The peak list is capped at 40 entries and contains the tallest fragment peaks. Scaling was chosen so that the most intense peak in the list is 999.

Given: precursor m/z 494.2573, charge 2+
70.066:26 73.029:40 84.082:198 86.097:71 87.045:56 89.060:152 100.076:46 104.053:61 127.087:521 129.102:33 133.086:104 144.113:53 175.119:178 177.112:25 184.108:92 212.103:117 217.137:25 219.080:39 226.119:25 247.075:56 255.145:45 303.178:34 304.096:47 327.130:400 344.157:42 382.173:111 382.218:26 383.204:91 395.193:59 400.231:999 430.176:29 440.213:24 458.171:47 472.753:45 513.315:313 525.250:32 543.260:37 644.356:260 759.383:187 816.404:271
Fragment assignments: 70.066 (P immonium) | 84.082 (K-NH3 immonium) | 86.097 (L/I immonium) | 104.053 (M immonium) | 144.113 (a1) | 175.119 (y1) | 212.103 (b2-NH3) | 219.080 (internal-DM-CO) | 226.119 (internal-PQ) | 247.075 (internal-DM) | 303.178 (y2) | 304.096 (internal-GDM) | 327.130 (b3-NH3) | 344.157 (b3) | 382.218 (y3-H2O) | 383.204 (y3-NH3) | 400.231 (y3) | 458.171 (b4-NH3) | 513.315 (y4) | 644.356 (y5) | 759.383 (y6) | 816.404 (y7)
Plausible peptides:
1) [Carbamyl]-KGDMLPQR - likely
2) K[Carbamyl]GDMLPQR - unlikely
Too few site-determining ions to place the modification firmly.
From protein: Plastocyanin-like domain-containing protein (NITINOP_0723, A0A0S4KVS0)
Organism: Candidatus Nitrospira
Precursor neutral mass: 986.500 Da

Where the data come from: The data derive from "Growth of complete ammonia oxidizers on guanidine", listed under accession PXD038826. In terms of species, the sample is from Candidatus Nitrospira inopinata. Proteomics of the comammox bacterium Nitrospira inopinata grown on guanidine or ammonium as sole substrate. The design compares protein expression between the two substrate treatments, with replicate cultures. The protease used was trypsin. Precursors were fragmented using HCD; instrument: Q Exactive HF.